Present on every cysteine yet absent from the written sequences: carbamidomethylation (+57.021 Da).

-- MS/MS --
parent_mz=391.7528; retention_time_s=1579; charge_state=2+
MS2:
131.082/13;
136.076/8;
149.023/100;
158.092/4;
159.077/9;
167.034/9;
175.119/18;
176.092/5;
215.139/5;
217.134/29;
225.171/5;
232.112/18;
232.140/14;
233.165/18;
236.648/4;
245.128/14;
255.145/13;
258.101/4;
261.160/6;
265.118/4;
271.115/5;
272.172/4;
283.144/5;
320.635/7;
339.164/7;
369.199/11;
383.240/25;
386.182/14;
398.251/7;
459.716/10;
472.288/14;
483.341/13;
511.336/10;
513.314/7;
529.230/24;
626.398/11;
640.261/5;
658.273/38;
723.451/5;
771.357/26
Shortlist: {"RLAGPLR": "moderate", "RLAGLPR": "very weak"}
The peaks leave doubt about the order of one residue pair.
Measured neutral mass: 781.491 Da
Ions assigned, assuming the first:
158.092 → y_1-17
175.119 → y_1
383.240 → parent-17^2
398.251 → b_4
513.314 → y_5
626.398 → y_6

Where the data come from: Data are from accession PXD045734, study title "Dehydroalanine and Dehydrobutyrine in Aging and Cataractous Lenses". Origin (species): Homo sapiens. Sample conditions: material: lens fiber cells; extract: urea-insoluble fraction. Enzyme: trypsin. MS/MS on Q Exactive, fragmentation by HCD.